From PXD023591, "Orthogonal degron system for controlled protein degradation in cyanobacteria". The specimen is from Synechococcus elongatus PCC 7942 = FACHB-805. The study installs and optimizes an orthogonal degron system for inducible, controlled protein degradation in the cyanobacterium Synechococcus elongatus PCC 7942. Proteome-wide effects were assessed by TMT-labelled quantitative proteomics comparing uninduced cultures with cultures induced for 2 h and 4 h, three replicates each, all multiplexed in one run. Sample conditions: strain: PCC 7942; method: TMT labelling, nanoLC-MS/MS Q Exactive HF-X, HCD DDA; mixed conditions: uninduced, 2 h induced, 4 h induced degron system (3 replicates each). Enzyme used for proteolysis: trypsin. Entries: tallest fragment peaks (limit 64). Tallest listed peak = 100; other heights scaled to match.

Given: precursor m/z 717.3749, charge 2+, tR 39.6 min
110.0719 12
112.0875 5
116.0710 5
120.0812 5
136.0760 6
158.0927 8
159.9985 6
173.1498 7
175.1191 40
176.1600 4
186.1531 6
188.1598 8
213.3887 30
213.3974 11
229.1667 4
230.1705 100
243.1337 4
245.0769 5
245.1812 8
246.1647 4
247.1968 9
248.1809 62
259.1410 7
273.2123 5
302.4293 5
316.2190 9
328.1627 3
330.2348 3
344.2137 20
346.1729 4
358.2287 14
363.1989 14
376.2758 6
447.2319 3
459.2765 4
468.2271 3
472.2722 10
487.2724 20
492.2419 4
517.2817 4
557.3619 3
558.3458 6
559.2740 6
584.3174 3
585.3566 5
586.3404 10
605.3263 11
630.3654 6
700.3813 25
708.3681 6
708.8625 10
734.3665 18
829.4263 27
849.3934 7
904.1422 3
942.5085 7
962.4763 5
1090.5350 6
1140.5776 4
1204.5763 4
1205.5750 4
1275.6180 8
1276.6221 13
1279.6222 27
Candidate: (+229.16)-NQLDELESTR (near certain, 99%)
Modifications: a TMT 6/10/11-plex tag on the N-terminus
Formula: C56[13C]4H101N16[15N]O23
Calculated monoisotopic mass: 1432.7361 Da
Error: -0.6 ppm
Intensity explained: 50%
Backbone bonds with an ion: 8 of 9
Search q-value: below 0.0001
From protein: ATPase (Synpcc7942_0181, Q31RV6)
Location: 268-277
Organism: Synechococcus elongatus
Precursor neutral mass: 1432.735 Da
Order not shown by the fragments: S8-T9
Fragment annotation:
immonium R-NH3	112.0875
y(1)-NH3	158.0927
y(1)	175.1191
tag ion	230.1705
y(2)-NH3	259.1410
a(1)	316.2190
b(1)	344.2137
y(3)-NH3	346.1729
y(3)	363.1989
b(2)	472.2722
y(4)	492.2419
a(3)	557.3619
b(3)	585.3566
y(5)	605.3263
b(4)	700.3813
precursor-H2O++	708.3681
precursor-NH3++	708.8625
y(6)	734.3665
b(5)	829.4263
y(7)	849.3934
b(6)	942.5085
y(8)	962.4763
y(9)	1090.5350
b(8)-H2O	1140.5776